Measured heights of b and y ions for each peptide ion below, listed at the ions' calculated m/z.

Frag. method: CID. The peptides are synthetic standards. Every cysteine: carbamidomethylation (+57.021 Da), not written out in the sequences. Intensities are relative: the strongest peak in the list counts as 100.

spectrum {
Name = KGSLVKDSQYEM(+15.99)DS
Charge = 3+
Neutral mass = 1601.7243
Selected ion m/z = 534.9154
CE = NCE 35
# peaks
221.0768 (Intensität 7) (y2+)
307.2052 (Intensität 3) (b6++)
364.7187 (Intensität 2) (b7++)
368.1122 (Intensität 5) (y3+)
386.2398 (Intensität 2) (b4+)
408.2347 (Intensität 3) (b8++)
472.2640 (Intensität 15) (b9++)
485.3082 (Intensität 12) (b5+)
497.1548 (Intensität 5) (y4+)
553.7957 (Intensität 19) (b10++)
609.2532 (Intensität 5) (y10++)
613.4032 (Intensität 2) (b6+)
618.3170 (Intensität 38) (b11++)
660.2181 (Intensität 11) (y5+)
691.8347 (Intensität 80) (b12++)
737.8220 (Intensität 2) (y13++)
749.3481 (Intensität 100) (b13++)
815.4622 (Intensität 1) (b8+)
}

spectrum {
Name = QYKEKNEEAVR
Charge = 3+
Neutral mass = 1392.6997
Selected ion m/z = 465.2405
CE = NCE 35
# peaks
175.1190 (Intensität 22) (y1+)
274.1874 (Intensität 15) (y2+)
275.1370 (Intensität 5) (b4++)
292.1292 (Intensität 24) (b2+)
339.1845 (Intensität 7) (b5++)
345.2245 (Intensität 61) (y3+)
359.1799 (Intensität 12) (y6++)
396.2060 (Intensität 37) (b6++)
420.2242 (Intensität 12) (b3+)
423.2274 (Intensität 100) (y7++)
474.2671 (Intensität 78) (y4+)
487.7487 (Intensität 34) (y8++)
525.2485 (Intensität 17) (b8++)
549.2667 (Intensität 29) (b4+)
551.7962 (Intensität 98) (y9++)
560.7671 (Intensität 5) (b9++)
603.3097 (Intensität 68) (y5+)
610.3013 (Intensität 15) (b10++)
633.3279 (Intensität 41) (y10++)
677.3617 (Intensität 29) (b5+)
717.3526 (Intensität 20) (y6+)
845.4476 (Intensität 2) (y7+)
974.4902 (Intensität 2) (y8+)
}

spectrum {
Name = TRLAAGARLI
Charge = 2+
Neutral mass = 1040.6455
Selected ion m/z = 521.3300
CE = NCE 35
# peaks
245.1860 (Intensität 3) (y2+)
258.1561 (Intensität 17) (b2+)
321.1901 (Intensität 7) (b7++)
371.2401 (Intensität 3) (b3+)
399.2407 (Intensität 100) (b8++)
401.2871 (Intensität 3) (y3+)
442.2773 (Intensität 40) (b4+)
455.7827 (Intensität 30) (b9++)
470.8062 (Intensität 13) (y9++)
472.3242 (Intensität 7) (y4+)
513.3143 (Intensität 33) (b5+)
529.3456 (Intensität 20) (y5+)
570.3358 (Intensität 3) (b6+)
600.3828 (Intensität 27) (y6+)
641.3729 (Intensität 13) (b7+)
671.4199 (Intensität 47) (y7+)
784.5040 (Intensität 80) (y8+)
910.5581 (Intensität 3) (b9+)
}

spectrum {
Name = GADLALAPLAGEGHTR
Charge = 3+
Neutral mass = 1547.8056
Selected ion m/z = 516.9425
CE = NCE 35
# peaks
244.0928 (Intensität 5) (b3+)
357.1768 (Intensität 9) (b4+)
428.2140 (Intensität 22) (b5+)
469.2462 (Intensität 17) (y9++)
504.7647 (Intensität 49) (y10++)
541.2980 (Intensität 12) (b6+)
561.3067 (Intensität 100) (y11++)
596.8253 (Intensität 80) (y12++)
612.3351 (Intensität 5) (b7+)
653.3673 (Intensität 14) (y13++)
710.8808 (Intensität 16) (y14++)
}

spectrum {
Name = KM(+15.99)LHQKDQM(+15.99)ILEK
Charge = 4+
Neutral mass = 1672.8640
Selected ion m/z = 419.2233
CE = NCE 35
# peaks
147.1128 (Intensität 24) (y1+)
263.6440 (Intensität 24) (b4++)
276.1376 (Intensität 12) (b2+)
325.1831 (Intensität 6) (y5++)
327.6732 (Intensität 6) (b5++)
383.5375 (Intensität 35) (y9+++)
389.2217 (Intensität 100) (b3+)
391.5232 (Intensität 12) (b9+++)
391.7207 (Intensität 6) (b6++)
429.2179 (Intensität 18) (b10+++)
446.7259 (Intensität 6) (y7++)
449.2342 (Intensität 12) (b7++)
466.9126 (Intensität 29) (b11+++)
502.3235 (Intensität 47) (y4+)
510.7733 (Intensität 82) (y8++)
513.2635 (Intensität 12) (b8++)
515.9303 (Intensität 71) (y12+++)
526.2806 (Intensität 12) (b4+)
574.8026 (Intensität 47) (y9++)
586.7812 (Intensität 18) (b9++)
643.3321 (Intensität 29) (y10++)
699.8741 (Intensität 18) (y11++)
}

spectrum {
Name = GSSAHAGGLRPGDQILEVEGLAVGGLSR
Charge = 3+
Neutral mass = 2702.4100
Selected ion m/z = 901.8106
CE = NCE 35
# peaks
262.1510 (Intensität 2) (y2+)
294.6768 (Intensität 2) (y6++)
330.1954 (Intensität 2) (y7++)
369.6801 (Intensität 4) (b9++)
375.2350 (Intensität 2) (y3+)
386.7374 (Intensität 5) (y8++)
415.2481 (Intensität 2) (y9++)
432.2565 (Intensität 8) (y4+)
440.1888 (Intensität 8) (b5+)
447.7307 (Intensität 10) (b10++)
479.7694 (Intensität 3) (y10++)
489.2780 (Intensität 34) (y5+)
496.2570 (Intensität 2) (b11++)
511.2259 (Intensität 17) (b6+)
524.7678 (Intensität 6) (b12++)
529.3036 (Intensität 8) (y11++)
568.2474 (Intensität 4) (b7+)
582.2812 (Intensität 22) (b13++)
588.3464 (Intensität 34) (y6+)
593.8250 (Intensität 4) (y12++)
625.2689 (Intensität 5) (b8+)
646.3105 (Intensität 8) (b14++)
650.3670 (Intensität 6) (y13++)
659.3835 (Intensität 38) (y7+)
702.8525 (Intensität 20) (b15++)
706.9090 (Intensität 8) (y14++)
738.3529 (Intensität 12) (b9+)
759.3946 (Intensität 41) (b16++)
770.9383 (Intensität 51) (y15++)
772.4676 (Intensität 33) (y8+)
823.9159 (Intensität 39) (b17++)
828.4518 (Intensität 21) (y16++)
829.4890 (Intensität 65) (y9+)
856.9625 (Intensität 10) (y17++)
873.4501 (Intensität 100) (b18++)
894.4540 (Intensität 23) (b10+)
937.9714 (Intensität 36) (b19++)
958.5316 (Intensität 58) (y10+)
966.4821 (Intensität 51) (b20++)
983.5394 (Intensität 29) (y19++)
991.5068 (Intensität 7) (b11+)
1023.0242 (Intensität 29) (b21++)
1040.0814 (Intensität 11) (y20++)
1048.5283 (Intensität 5) (b12+)
1057.6000 (Intensität 34) (y11+)
1058.5427 (Intensität 73) (b22++)
1068.5922 (Intensität 17) (y21++)
1097.1029 (Intensität 45) (y22++)
1132.6215 (Intensität 63) (y23++)
1136.5876 (Intensität 48) (b24++)
1163.5552 (Intensität 23) (b13+)
1165.0984 (Intensität 14) (b25++)
1186.6426 (Intensität 19) (y12+)
1201.1510 (Intensität 27) (y24++)
1221.6404 (Intensität 10) (b26++)
1236.6696 (Intensität 5) (y25++)
1265.1565 (Intensität 20) (b27++)
1280.1855 (Intensität 18) (y26++)
1291.6138 (Intensität 2) (b14+)
1299.7267 (Intensität 17) (y13+)
1323.7015 (Intensität 6) (y27++)
1404.6979 (Intensität 2) (b15+)
1517.7819 (Intensität 4) (b16+)
1540.8694 (Intensität 13) (y15+)
1745.8929 (Intensität 2) (b18+)
1809.9705 (Intensität 2) (y18+)
}

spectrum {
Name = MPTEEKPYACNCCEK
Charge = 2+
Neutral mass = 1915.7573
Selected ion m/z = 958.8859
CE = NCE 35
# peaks
330.1482 (Intensität 1) (b3+)
436.1860 (Intensität 2) (y3+)
459.1908 (Intensität 6) (b4+)
588.2334 (Intensität 15) (b5+)
596.2167 (Intensität 2) (y4+)
665.2729 (Intensität 3) (y10++)
710.2596 (Intensität 4) (y5+)
716.3284 (Intensität 21) (b6+)
729.7941 (Intensität 3) (y11++)
794.3154 (Intensität 5) (y12++)
813.3811 (Intensität 2) (b7+)
844.8393 (Intensität 13) (y13++)
870.2903 (Intensität 11) (y6+)
885.8331 (Intensität 4) (b14++)
893.3657 (Intensität 14) (y14++)
941.3274 (Intensität 18) (y7+)
976.4445 (Intensität 4) (b8+)
1047.4816 (Intensität 6) (b9+)
1104.3907 (Intensität 5) (y8+)
1201.4435 (Intensität 100) (y9+)
1207.5122 (Intensität 3) (b10+)
1321.5552 (Intensität 3) (b11+)
1329.5385 (Intensität 14) (y10+)
1458.5811 (Intensität 7) (y11+)
1481.5858 (Intensität 2) (b12+)
1587.6237 (Intensität 3) (y12+)
1641.6165 (Intensität 1) (b13+)
1688.6713 (Intensität 2) (y13+)
}

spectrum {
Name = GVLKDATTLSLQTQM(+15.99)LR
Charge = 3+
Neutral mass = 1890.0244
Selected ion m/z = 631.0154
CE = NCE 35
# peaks
288.2030 (Intensität 15) (y2+)
332.6760 (Intensität 7) (y5++)
396.7053 (Intensität 8) (y6++)
398.2762 (Intensität 3) (b4+)
435.2384 (Intensität 27) (y3+)
450.2635 (Intensität 8) (b9++)
453.2473 (Intensität 20) (y7++)
493.7795 (Intensität 25) (b10++)
496.7633 (Intensität 10) (y8++)
550.3215 (Intensität 17) (b11++)
553.3054 (Intensität 5) (y9++)
563.2970 (Intensität 58) (y4+)
584.3402 (Intensität 7) (b6+)
603.8292 (Intensität 14) (y10++)
614.3508 (Intensität 44) (b12++)
654.3530 (Intensität 3) (y11++)
664.3447 (Intensität 100) (y5+)
685.3879 (Intensität 7) (b7+)
728.9039 (Intensität 8) (b14++)
786.4356 (Intensität 14) (b8+)
792.4033 (Intensität 71) (y6+)
802.4216 (Intensität 31) (b15++)
811.4326 (Intensität 3) (y14++)
858.9637 (Intensität 54) (b16++)
867.9745 (Intensität 3) (y15++)
899.5197 (Intensität 29) (b9+)
905.4873 (Intensität 8) (y7+)
986.5517 (Intensität 24) (b10+)
992.5193 (Intensität 7) (y8+)
1099.6357 (Intensität 12) (b11+)
1227.6943 (Intensität 3) (b12+)
}

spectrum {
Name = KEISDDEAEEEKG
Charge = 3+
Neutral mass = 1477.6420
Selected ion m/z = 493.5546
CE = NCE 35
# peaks
186.1181 (Intensität 4) (b3++)
204.1343 (Intensität 11) (y2+)
231.6134 (Intensität 2) (y4++)
258.1448 (Intensität 5) (b2+)
287.1476 (Intensität 13) (b5++)
296.1347 (Intensität 17) (y5++)
331.6532 (Intensität 50) (y6++)
333.1768 (Intensität 26) (y3+)
344.6610 (Intensität 10) (b6++)
371.2289 (Intensität 25) (b3+)
396.1745 (Intensität 6) (y7++)
409.1823 (Intensität 63) (b7++)
444.7009 (Intensität 77) (b8++)
453.6880 (Intensität 7) (y8++)
458.2609 (Intensität 13) (b4+)
462.2195 (Intensität 100) (y4+)
509.2222 (Intensität 46) (b9++)
511.2014 (Intensität 1) (y9++)
554.7175 (Intensität 12) (y10++)
573.2878 (Intensität 42) (b5+)
573.7435 (Intensität 20) (b10++)
591.2620 (Intensität 87) (y5+)
611.2595 (Intensität 4) (y11++)
638.2648 (Intensität 29) (b11++)
662.2991 (Intensität 43) (y6+)
688.3148 (Intensität 19) (b6+)
702.3123 (Intensität 79) (b12++)
791.3417 (Intensität 2) (y7+)
817.3574 (Intensität 55) (b7+)
888.3945 (Intensität 20) (b8+)
1017.4371 (Intensität 2) (b9+)
1275.5223 (Intensität 1) (b11+)
}

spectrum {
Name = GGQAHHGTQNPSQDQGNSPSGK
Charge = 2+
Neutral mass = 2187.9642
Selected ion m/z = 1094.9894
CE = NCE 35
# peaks
388.2191 (Intensität 47) (y4+)
451.2048 (Intensität 4) (b5+)
475.2511 (Intensität 5) (y5+)
543.2472 (Intensität 3) (b11++)
586.7632 (Intensität 2) (b12++)
588.2637 (Intensität 28) (b6+)
589.2940 (Intensität 2) (y6+)
645.2852 (Intensität 17) (b7+)
646.3155 (Intensität 31) (y7+)
746.3329 (Intensität 4) (b8+)
774.3741 (Intensität 91) (y8+)
857.8674 (Intensität 6) (b17++)
869.8906 (Intensität 10) (y17++)
874.3914 (Intensität 31) (b9+)
889.4010 (Intensität 34) (y9+)
901.3835 (Intensität 9) (b18++)
938.4200 (Intensität 35) (y18++)
973.9386 (Intensität 9) (y19++)
988.4344 (Intensität 100) (b10+)
993.4258 (Intensität 13) (b20++)
1017.4596 (Intensität 7) (y10+)
1021.9366 (Intensität 31) (b21++)
1037.9679 (Intensität 16) (y20++)
1085.4872 (Intensität 34) (b11+)
1104.4916 (Intensität 7) (y11+)
1201.5443 (Intensität 94) (y12+)
1300.5778 (Intensität 21) (b13+)
1315.5873 (Intensität 26) (y13+)
1415.6047 (Intensität 100) (b14+)
1443.6459 (Intensität 11) (y14+)
1543.6632 (Intensität 4) (b15+)
1544.6936 (Intensität 17) (y15+)
1600.6847 (Intensität 2) (b16+)
1601.7150 (Intensität 39) (y16+)
1714.7277 (Intensität 14) (b17+)
1738.7739 (Intensität 24) (y17+)
1801.7596 (Intensität 27) (b18+)
1875.8329 (Intensität 2) (y18+)
}

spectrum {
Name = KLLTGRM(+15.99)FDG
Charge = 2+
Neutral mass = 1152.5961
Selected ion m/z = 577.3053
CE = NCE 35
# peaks
242.1863 (Intensität 8) (b2+)
338.1347 (Intensität 6) (y3+)
355.2704 (Intensität 8) (b3+)
400.1738 (Intensität 2) (y7++)
408.7416 (Intensität 2) (b7++)
456.3181 (Intensität 7) (b4+)
482.2758 (Intensität 15) (b8++)
485.1701 (Intensität 2) (y4+)
513.3395 (Intensität 3) (b5+)
539.7893 (Intensität 100) (b9++)
641.2712 (Intensität 3) (y5+)
669.4406 (Intensität 3) (b6+)
698.2927 (Intensität 19) (y6+)
799.3403 (Intensität 47) (y7+)
816.4760 (Intensität 2) (b7+)
912.4244 (Intensität 67) (y8+)
1025.5084 (Intensität 41) (y9+)
}

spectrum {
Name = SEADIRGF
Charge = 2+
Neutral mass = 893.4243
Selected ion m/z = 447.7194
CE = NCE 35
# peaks
166.0863 (Intensität 1) (y1+)
217.0819 (Intensität 49) (b2+)
223.1077 (Intensität 3) (y2+)
246.6501 (Intensität 1) (y4++)
288.1190 (Intensität 11) (b3+)
339.6821 (Intensität 3) (y6++)
379.2088 (Intensität 11) (y3+)
403.1460 (Intensität 16) (b4+)
404.2034 (Intensität 6) (y7++)
492.2929 (Intensität 14) (y4+)
516.2300 (Intensität 4) (b5+)
607.3198 (Intensität 19) (y5+)
672.3311 (Intensität 5) (b6+)
678.3569 (Intensität 100) (y6+)
729.3526 (Intensität 2) (b7+)
}